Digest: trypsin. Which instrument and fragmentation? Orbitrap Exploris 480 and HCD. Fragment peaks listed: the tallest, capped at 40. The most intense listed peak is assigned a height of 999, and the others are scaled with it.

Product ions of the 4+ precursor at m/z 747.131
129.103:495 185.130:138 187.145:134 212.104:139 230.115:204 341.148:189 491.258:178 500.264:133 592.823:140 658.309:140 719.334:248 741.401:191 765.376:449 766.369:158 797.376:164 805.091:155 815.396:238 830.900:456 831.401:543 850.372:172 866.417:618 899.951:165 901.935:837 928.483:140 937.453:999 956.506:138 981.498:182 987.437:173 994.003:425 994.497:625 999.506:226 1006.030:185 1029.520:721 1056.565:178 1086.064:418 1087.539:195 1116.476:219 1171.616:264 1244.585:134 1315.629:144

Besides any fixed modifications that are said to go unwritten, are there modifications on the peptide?
No modification to report.

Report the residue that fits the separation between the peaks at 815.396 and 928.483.
The two peaks differ by 113.087; this matches leucine or isoleucine (L/I), residue mass 113.084.

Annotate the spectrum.
719.334 y6, 850.372 y7, 987.437 y8, 1116.476 y9, 1244.585 y10, 1315.629 y11, 658.309 y11++, 765.376 y13++, 830.900 y14++, 866.417 y15++, 901.935 y16++, 937.453 y17++, 994.003 y18++, 1029.520 y19++, 1086.064 y20++, 230.115 b3, 815.396 b9, 928.483 b10, 999.506 b11, 212.104 b3-H2O, 341.148 b4-H2O, 797.376 b9-H2O, 981.498 b11-H2O, 185.130 internal IA, 831.401 y14++ isotope, 994.497 y18++ isotope

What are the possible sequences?
AGTENTAGIIALAAAMTLAKEHMAEENTR (confident, 99%)

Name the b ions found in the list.
b3, b9, b10 and b11.